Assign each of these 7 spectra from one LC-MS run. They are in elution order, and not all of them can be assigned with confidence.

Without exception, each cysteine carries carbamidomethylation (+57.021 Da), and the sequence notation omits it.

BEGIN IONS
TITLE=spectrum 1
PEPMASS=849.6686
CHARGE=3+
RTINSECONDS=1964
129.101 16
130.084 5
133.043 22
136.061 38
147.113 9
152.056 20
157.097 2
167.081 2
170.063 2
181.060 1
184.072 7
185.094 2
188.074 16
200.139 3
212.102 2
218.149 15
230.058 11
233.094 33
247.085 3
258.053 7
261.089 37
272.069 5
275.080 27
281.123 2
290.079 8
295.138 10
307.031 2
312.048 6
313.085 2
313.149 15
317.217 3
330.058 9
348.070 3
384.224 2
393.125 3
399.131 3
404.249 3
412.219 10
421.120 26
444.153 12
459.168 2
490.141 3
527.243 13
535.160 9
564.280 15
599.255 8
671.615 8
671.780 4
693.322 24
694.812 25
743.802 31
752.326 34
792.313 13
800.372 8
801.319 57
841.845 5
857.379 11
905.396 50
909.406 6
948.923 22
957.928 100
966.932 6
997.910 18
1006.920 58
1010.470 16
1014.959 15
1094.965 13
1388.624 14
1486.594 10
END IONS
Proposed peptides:
1. MECNPSQVN[Deamidated]GSRNS[Phospho]PDECSVAK [90%]
Modified residues: deamidation on N9 and phosphorylation on S14 | Chemical formula: C95H156N31O43PS3 | Theoretical neutral mass: 2545.9873 Da | Protein match: Transcriptional regulator ERG (ERG, P11308) | Residues: 68-89 | Taxon: Homo sapiens | Observed mass: 2545.984 Da
Fragment ions:
mz,ion
147.113,y_1+
218.149,y_2+
317.217,y_3+
404.249,y_4+
564.280,y_5+
693.322,y_6+
905.396,y_8+
671.780,y_11++
1486.594,y_13+
743.802,y_13++
801.319,y_14++
1006.920,y_18++
261.089,b_2+
421.120,b_3+
535.160,b_4+
129.101,y_1-H2O+
130.084,y_1-NH3+
200.139,y_2-H2O+
1388.624,y_13-H3PO4+
694.812,y_13-H3PO4++
752.326,y_14-H3PO4++
792.313,y_14-H2O++
841.845,y_15-H2O++
909.406,y_17-H3PO4++
957.928,y_18-H3PO4++
997.910,y_18-H2O++
1014.959,y_19-H3PO4++
1094.965,y_20-H3PO4++
233.094,a_2+
393.125,a_3+
212.102,internal NP
247.085,internal CN-CO
272.069,internal EC-H2O
275.080,internal CN
290.079,internal EC
295.138,internal PSQ-H2O
313.149,internal PSQ
412.219,internal PSQV
527.243,internal PSQVN[Deamidated]
133.043,immonium C(cam)

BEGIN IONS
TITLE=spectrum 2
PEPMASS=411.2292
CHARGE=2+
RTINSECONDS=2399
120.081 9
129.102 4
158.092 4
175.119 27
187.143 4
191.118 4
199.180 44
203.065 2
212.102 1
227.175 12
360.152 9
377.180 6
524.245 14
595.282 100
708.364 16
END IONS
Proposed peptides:
1. IIAFSDR [95%]
Modified residues: none | Chemical formula: C37H60N10O11 | Theoretical neutral mass: 820.4443 Da | Protein match: Peroxiredoxin-1 (PRDX1, Q06830) | Residues: 56-62 | Taxon: Homo sapiens | Observed mass: 820.444 Da | Peptide ends: one end was not made by the enzyme
Fragment ions:
mz,ion
175.119,y_1+
377.180,y_3+
524.245,y_4+
595.282,y_5+
708.364,y_6+
227.175,b_2+
158.092,y_1-NH3+
360.152,y_3-NH3+
199.180,a_2+
203.065,internal SD
120.081,immonium F

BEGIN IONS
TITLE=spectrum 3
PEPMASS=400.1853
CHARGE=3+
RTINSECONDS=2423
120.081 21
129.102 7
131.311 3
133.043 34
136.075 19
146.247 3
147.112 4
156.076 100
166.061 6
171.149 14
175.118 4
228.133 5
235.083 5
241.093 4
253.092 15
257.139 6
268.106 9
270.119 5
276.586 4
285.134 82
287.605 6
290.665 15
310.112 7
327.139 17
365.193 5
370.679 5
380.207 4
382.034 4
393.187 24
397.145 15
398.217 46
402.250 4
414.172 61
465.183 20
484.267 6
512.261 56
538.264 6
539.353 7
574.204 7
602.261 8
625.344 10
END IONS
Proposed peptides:
1. FHINLCSGNH [99%]
Modified residues: only the fixed ones | Chemical formula: C51H75N17O15S | Theoretical neutral mass: 1197.5349 Da | Protein match: Galectin-9 (LGALS9, O00182) | Residues: 254-263 | Taxon: Homo sapiens | Observed mass: 1197.534 Da | Peptide ends: one end was not made by the enzyme
Fragment ions:
mz,ion
156.076,y_1+
270.119,y_2+
327.139,y_3+
414.172,y_4+
574.204,y_5+
287.605,y_5++
285.134,b_2+
398.217,b_3+
512.261,b_4+
625.344,b_5+
393.187,b_6++
253.092,y_2-NH3+
310.112,y_3-NH3+
397.145,y_4-NH3+
380.207,b_3-H2O+
257.139,a_2+
484.267,a_4+
228.133,internal IN
365.193,internal HIN
120.081,immonium F
133.043,immonium C(cam)

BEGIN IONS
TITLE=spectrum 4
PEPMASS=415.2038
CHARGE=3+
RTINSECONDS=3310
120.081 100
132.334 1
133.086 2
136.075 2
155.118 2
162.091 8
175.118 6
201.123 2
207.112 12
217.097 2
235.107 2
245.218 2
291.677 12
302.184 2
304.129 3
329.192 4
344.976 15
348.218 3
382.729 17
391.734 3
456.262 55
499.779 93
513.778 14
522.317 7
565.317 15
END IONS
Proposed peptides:
1. FSFS[Phospho]LPRPGR [99%]
Modified residues: phosphorylation on S4 | Chemical formula: C54H83N16O16P | Theoretical neutral mass: 1242.5911 Da | Protein match: RAS guanyl-releasing protein 2 (RASGRP2, Q7LDG7) | Residues: 575-584 | Taxon: Homo sapiens | Observed mass: 1242.590 Da | Peptide ends: one end was not made by the enzyme
Fragment ions:
mz,ion
175.118,y_1+
329.192,y_3+
291.677,y_5++
348.218,y_6++
235.107,b_2+
565.317,y_5-NH3+
382.729,y_7-H3PO4++
456.262,y_8-H3PO4++
499.779,y_9-H3PO4++
217.097,b_2-H2O+
207.112,a_2+
120.081,immonium F

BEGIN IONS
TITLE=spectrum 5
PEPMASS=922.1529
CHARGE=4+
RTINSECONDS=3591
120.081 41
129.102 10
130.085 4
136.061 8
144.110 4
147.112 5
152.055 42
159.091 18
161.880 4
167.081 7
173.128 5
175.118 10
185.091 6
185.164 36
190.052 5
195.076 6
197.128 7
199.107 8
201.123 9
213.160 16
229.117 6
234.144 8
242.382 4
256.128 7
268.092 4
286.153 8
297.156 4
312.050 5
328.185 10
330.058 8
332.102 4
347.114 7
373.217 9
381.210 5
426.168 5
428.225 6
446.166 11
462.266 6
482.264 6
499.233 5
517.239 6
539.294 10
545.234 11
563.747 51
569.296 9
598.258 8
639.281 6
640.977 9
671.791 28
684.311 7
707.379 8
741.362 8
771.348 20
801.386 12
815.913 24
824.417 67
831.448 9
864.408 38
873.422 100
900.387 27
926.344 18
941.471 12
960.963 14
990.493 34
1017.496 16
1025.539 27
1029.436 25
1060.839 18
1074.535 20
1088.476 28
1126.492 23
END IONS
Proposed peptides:
1. LVDVS[Phospho]PDRGS[Phospho]PPSRVPQALNFS[Phospho]PEESDSTFSK [95%]
Modified residues: phosphorylation on S5, phosphorylation on S10 and phosphorylation on S22 | Chemical formula: C149H236N41O62P3 | Theoretical neutral mass: 3684.5787 Da | Protein match: G2 and S phase-expressed protein 1 (GTSE1, Q9NYZ3) | Residues: 590-621 | Taxon: Homo sapiens | Observed mass: 3684.582 Da
Fragment ions:
mz,ion
147.112,y_1+
234.144,y_2+
381.210,y_3+
482.264,y_4+
569.296,y_5+
684.311,y_6+
771.348,y_7+
900.387,y_8+
1029.436,y_9+
1126.492,y_10+
563.747,y_10++
213.160,b_2+
328.185,b_3+
129.102,y_1-H2O+
130.085,y_1-NH3+
598.258,y_11-H3PO4++
671.791,y_12-H3PO4++
1088.476,b_10-H3PO4+
960.963,b_18-H3PO4++
1017.496,b_19-H3PO4++
1074.535,b_20-H3PO4++
185.164,a_2+
297.156,internal PQA
120.081,immonium F

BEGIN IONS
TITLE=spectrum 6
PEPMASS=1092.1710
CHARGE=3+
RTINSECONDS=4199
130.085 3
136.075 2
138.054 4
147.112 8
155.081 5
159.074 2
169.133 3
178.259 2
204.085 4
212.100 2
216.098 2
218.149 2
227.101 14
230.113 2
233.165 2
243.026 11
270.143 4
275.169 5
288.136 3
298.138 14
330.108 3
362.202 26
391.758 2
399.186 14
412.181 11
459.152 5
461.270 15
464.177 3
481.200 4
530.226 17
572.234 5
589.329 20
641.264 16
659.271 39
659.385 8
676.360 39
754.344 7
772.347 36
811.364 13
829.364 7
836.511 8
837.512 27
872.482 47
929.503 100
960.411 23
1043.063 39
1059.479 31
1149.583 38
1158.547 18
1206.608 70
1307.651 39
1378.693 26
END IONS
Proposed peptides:
1. S[Phospho]LSEMEIGMVVGGPEASAAATGGYGPVSGAVSGAK [70%]
2. SLS[Phospho]EMEIGMVVGGPEASAAATGGYGPVSGAVSGAK [30%]
Positional isomers that this scan does not fully resolve.
Protein match: Serum response factor (SRF, P11831) | Residues: 101-135 | Taxon: Homo sapiens | Observed mass: 3273.491 Da
Fragment ions, assuming the first:
mz,ion
147.112,y_1+
218.149,y_2+
275.169,y_3+
362.202,y_4+
461.270,y_5+
589.329,y_7+
676.360,y_8+
872.482,y_10+
929.503,y_11+
1149.583,y_13+
1206.608,y_14+
1307.651,y_15+
1378.693,y_16+
130.085,y_1-NH3+
270.143,b_3-H3PO4+
399.186,b_4-H3PO4+
530.226,b_5-H3PO4+
659.271,b_6-H3PO4+
772.347,b_7-H3PO4+
960.411,b_9-H3PO4+
1059.479,b_10-H3PO4+
1158.547,b_11-H3PO4+
155.081,internal GP
159.074,internal AS
212.100,internal GGP
216.098,internal TGG
227.101,internal PE
230.113,internal ASA
288.136,internal GMV
298.138,internal PEA
136.075,immonium Y

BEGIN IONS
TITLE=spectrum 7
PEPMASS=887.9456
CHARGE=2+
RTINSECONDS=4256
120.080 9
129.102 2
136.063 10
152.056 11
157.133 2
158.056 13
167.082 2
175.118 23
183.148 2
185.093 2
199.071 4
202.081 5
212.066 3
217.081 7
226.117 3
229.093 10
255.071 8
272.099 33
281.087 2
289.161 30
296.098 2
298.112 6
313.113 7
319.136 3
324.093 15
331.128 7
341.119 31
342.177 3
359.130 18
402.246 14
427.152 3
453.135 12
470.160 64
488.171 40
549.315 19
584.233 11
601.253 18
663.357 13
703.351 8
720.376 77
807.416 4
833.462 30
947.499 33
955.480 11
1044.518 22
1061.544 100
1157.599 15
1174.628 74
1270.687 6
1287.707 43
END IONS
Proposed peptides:
1. [Carbamyl]-NNSELLNNLGNFINR [90%]
Modified residues: carbamylation on the N-terminus | Chemical formula: C74H119N25O26 | Theoretical neutral mass: 1773.8758 Da | Protein match: Methionine--tRNA ligase, cytoplasmic (MARS1, P56192) | Residues: 642-656 | Taxon: Homo sapiens | Observed mass: 1773.877 Da
Fragment ions:
mz,ion
175.118,y_1+
289.161,y_2+
402.246,y_3+
549.315,y_4+
663.357,y_5+
720.376,y_6+
833.462,y_7+
947.499,y_8+
1061.544,y_9+
1174.628,y_10+
1287.707,y_11+
158.056,b_1+
272.099,b_2+
359.130,b_3+
488.171,b_4+
601.253,b_5+
703.351,y_6-NH3+
1044.518,y_9-NH3+
1157.599,y_10-NH3+
1270.687,y_11-NH3+
255.071,b_2-NH3+
341.119,b_3-H2O+
470.160,b_4-H2O+
584.233,b_5-NH3+
199.071,internal SE-H2O
202.081,internal NS
217.081,internal SE
229.093,internal NN
342.177,internal LNN
120.080,immonium F

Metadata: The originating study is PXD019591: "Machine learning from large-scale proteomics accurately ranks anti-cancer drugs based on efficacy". This sample is of Homo sapiens origin. Sample details: material: cancer cell line. Enzymatic digestion was performed using trypsin. The instrument in this experiment was Q Exactive Plus.